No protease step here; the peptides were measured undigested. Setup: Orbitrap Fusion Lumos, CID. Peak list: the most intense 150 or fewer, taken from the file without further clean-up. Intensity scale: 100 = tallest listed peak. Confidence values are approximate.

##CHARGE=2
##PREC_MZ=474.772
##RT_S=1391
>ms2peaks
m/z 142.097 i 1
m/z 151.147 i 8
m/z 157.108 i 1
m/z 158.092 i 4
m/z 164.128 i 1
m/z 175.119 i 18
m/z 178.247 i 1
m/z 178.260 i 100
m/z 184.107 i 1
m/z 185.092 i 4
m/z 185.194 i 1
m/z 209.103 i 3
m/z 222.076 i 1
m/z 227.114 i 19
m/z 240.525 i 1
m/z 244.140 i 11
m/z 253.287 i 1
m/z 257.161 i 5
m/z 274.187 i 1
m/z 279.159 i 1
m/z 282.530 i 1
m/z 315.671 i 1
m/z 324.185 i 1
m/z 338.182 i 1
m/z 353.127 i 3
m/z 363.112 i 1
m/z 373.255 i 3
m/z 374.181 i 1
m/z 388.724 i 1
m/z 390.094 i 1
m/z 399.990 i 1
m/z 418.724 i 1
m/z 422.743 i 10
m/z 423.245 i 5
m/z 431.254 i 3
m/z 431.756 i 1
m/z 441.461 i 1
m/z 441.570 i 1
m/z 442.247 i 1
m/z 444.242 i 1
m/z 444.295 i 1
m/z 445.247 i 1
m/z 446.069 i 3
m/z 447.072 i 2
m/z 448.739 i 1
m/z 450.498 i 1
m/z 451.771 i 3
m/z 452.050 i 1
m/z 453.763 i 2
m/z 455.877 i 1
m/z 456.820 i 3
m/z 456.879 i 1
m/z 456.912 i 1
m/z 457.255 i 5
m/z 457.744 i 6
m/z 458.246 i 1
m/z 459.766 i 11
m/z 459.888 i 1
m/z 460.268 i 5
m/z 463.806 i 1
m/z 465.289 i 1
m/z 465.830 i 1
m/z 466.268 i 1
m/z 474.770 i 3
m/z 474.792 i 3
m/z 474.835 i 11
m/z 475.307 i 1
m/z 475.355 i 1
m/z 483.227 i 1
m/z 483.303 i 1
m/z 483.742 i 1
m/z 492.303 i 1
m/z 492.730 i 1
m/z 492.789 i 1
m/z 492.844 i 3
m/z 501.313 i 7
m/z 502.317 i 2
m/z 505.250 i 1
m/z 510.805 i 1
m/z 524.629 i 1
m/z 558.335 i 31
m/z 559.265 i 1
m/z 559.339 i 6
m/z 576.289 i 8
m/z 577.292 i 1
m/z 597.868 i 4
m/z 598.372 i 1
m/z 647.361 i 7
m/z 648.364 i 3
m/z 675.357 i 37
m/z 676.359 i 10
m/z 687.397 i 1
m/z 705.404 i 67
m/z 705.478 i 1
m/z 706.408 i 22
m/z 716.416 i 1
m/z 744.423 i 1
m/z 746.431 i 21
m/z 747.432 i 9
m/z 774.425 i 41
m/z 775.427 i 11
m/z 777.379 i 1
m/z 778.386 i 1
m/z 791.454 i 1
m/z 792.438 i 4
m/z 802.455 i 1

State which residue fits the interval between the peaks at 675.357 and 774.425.
With a residue mass of 99.068, valine (V) matches the gap of 99.068.

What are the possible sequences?
1. SRFGGAVVR - confident, 99%

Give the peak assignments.
y7 705.40
b8 774.43
b7 675.36
y6 558.34
y7 isotope 706.41
a8 746.43
b2-NH3 227.11
y1 175.12
b2 244.14
b8 isotope 775.43
b7 isotope 676.36
y8-NH3 2+ 422.74
a8 isotope 747.43
b6 576.29
a7 647.36
y5 501.31
y6 isotope 559.34
y2-NH3 257.16
y8-NH3 2+ isotope 423.25
y1-NH3 158.09
parent 2+ 474.77
y8 2+ 431.25
a7 isotope 648.36
y3 373.26
y5 isotope 502.32
y2 274.19
b7 2+ 338.18
b3-NH3 374.18
y8 2+ isotope 431.76
y1-H2O 157.11
b6 isotope 577.29
b6-NH3 559.27
y4 444.30
b5 505.25

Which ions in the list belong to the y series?
y1, y2, y3, y4, y5, y6, y7 and y8.